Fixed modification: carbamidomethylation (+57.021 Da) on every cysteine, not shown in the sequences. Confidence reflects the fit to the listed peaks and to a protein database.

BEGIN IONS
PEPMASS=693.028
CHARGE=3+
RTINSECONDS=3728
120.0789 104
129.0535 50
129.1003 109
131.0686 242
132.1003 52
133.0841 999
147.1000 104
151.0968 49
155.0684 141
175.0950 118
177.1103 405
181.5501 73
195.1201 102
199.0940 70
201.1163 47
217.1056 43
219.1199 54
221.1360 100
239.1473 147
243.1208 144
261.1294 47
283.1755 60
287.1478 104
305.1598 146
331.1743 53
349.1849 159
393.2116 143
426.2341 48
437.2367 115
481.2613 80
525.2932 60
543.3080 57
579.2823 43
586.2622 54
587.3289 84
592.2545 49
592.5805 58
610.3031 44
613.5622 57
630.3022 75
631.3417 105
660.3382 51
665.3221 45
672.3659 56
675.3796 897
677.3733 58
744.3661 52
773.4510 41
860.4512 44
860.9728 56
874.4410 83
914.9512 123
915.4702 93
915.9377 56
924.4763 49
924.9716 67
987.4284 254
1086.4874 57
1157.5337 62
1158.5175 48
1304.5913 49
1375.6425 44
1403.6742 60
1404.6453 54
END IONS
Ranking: {"RCLAENAGDVAFVKDVTVL": "90%"}
Mods: only the fixed ones | Formula: C90H149N25O29S | Calculated mass: 2076.0674 Da | Bond coverage: 7 of 18 | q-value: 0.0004 | Source protein: Lactotransferrin (LTF, P02788) | Taxon: Homo sapiens | Residues the ladder does not order: R1-E5, N6-D9, K14-V18
Fragment ions:
987.4284 → b9
914.9512 → b17-H2O++
120.0789 → immonium F
630.3022 → b5
1157.5337 → b11
1403.6742 → b13
1086.4874 → b10
132.1003 → y1
1304.5913 → b12
579.2823 → b11++

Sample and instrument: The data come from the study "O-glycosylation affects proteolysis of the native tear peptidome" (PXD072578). Origin (species): Homo sapiens. Experimental condition: material: tear fluid; extract: endogenous peptides (10 kDa filtrate). The peptides were measured without protease digestion. Recorded with HCD fragmentation (instrument: Orbitrap Eclipse).